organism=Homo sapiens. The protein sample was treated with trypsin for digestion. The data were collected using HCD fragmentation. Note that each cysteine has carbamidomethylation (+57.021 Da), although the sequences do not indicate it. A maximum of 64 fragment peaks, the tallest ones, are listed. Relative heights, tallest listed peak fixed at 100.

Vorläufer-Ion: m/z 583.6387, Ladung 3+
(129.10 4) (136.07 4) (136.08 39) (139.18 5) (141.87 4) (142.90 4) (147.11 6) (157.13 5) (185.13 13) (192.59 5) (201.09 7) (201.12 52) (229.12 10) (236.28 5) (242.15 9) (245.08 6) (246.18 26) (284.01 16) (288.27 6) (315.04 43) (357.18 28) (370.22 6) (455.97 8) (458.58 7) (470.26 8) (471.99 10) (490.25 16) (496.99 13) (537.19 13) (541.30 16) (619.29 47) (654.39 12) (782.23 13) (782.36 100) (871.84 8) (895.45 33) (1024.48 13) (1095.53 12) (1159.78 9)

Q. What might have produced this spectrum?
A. DLQLALAELYEDEVK
Match confidence: 99%

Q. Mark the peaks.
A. 129.10 -> y1-H2O, 136.08 -> imm(Y), 147.11 -> y1, 157.13 -> internal LA-CO, 185.13 -> internal LA, 201.09 -> internal AE, 201.12 -> a2, 229.12 -> b2, 242.15 -> internal LQ, 245.08 -> internal ED, 246.18 -> y2, 357.18 -> b3, 470.26 -> b4, 490.25 -> y4, 537.19 -> internal YEDE, 541.30 -> b5, 619.29 -> y5, 654.39 -> b6, 782.36 -> y6, 895.45 -> y7, 1024.48 -> y8, 1095.53 -> y9

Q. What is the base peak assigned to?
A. Ion y6 is the peak at m/z 782.36: the last 6 residues (YEDEVK), charge 1+.

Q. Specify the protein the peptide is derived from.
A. UBX domain-containing protein 2B (UBXN2B, Q14CS0), residues 26 to 40.

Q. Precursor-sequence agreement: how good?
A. The error is +3.6 ppm, given a calculated m/z of 583.6366.